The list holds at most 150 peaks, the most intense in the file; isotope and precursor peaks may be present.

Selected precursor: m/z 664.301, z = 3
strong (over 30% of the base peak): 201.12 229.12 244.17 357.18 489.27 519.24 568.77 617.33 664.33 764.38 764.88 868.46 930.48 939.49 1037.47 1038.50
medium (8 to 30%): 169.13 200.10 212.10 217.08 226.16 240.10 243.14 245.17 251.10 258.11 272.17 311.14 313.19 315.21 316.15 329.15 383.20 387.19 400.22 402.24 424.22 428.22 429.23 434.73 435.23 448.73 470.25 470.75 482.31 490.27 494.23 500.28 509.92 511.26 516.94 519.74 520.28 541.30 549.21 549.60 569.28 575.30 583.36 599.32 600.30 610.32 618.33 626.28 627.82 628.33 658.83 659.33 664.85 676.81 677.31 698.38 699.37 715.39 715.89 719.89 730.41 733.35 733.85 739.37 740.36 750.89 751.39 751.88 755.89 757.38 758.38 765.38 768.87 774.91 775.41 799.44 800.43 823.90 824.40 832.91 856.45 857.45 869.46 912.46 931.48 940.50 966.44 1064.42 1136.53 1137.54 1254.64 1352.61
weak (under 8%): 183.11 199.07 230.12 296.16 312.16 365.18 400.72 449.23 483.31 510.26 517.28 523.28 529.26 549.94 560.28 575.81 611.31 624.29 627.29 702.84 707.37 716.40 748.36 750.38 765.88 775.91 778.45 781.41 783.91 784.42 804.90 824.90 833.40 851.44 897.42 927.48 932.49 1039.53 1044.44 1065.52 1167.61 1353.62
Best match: VEQALSEVAS[+79.9663]S[+79.9663]LQSSAPK
Conf.: 0.99
Alternatives: -
Explained intensity: 50% | Bonds covered: 15 of 17 | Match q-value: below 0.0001 | Species: Mus musculus | Order not fixed by the main ion series: V1-E2, P17-K18
Fragment matches: 199.07 -> int SE-H2O; 200.10 -> int QA; 201.12 -> a2; 217.08 -> int SE; 226.16 -> y2-H2O; 229.12 -> b2; 230.12 -> b2 M+1; 240.10 -> int EQ-H2O; 244.17 -> y2; 245.17 -> y2 M+1; 258.11 -> int EQ; 311.14 -> int EQA-H2O; 313.19 -> int QAL; 315.21 -> y3; 316.15 -> int SEV; 329.15 -> int EQA; 357.18 -> b3; 387.19 -> int SEVA; 400.22 -> y8-H3PO4++; 400.72 -> y8-H3PO4++ M+1; 402.24 -> y4; 428.22 -> b4; 489.27 -> y5; 490.27 -> y5 M+1; 519.24 -> y10-H3PO4++; 519.74 -> y10-H3PO4++ M+1; 541.30 -> b5; 568.77 -> y11-H3PO4++; 569.28 -> y11-H3PO4++ M+1; 599.32 -> y6-H2O; 600.30 -> y6-NH3; 610.32 -> b6-H2O; 611.31 -> b6-NH3; 617.33 -> y6; 618.33 -> y6 M+1; 628.33 -> b6; 676.81 -> y13-H3PO4++; 677.31 -> y13-H3PO4++ M+1; 730.41 -> y7; 733.35 -> y14-H3PO4++; 733.85 -> y14-H3PO4++ M+1; 739.37 -> b7-H2O; 757.38 -> b7; 758.38 -> b7 M+1; 768.87 -> y15-H3PO4++; 799.44 -> y8-H3PO4; 832.91 -> y16-H3PO4++; 856.45 -> b8; 857.45 -> b8 M+1; 897.42 -> y8; 927.48 -> b9; 966.44 -> y9-H3PO4; 1037.47 -> y10-H3PO4; 1064.42 -> y9; 1136.53 -> y11-H3PO4; 1137.54 -> y11-H3PO4 M+1; 1352.61 -> y13-H3PO4; 1353.62 -> y13-H3PO4 M+1

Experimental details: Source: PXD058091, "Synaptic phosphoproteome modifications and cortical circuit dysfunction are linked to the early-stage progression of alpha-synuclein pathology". The origin of the sample is Mus musculus. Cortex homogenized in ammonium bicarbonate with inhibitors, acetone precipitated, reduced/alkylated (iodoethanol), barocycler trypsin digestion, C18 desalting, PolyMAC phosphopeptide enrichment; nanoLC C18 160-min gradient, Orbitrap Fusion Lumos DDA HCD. Experimental condition: strain: C57; material: sensorimotor cortex homogenate; treatment: alpha-synuclein preformed fibrils; time: 3 months post-injection; extract: phosphopeptide enrichment (PolyMAC). Digestion of the proteins employed trypsin. Data were collected with HCD fragmentation on Orbitrap Fusion Lumos.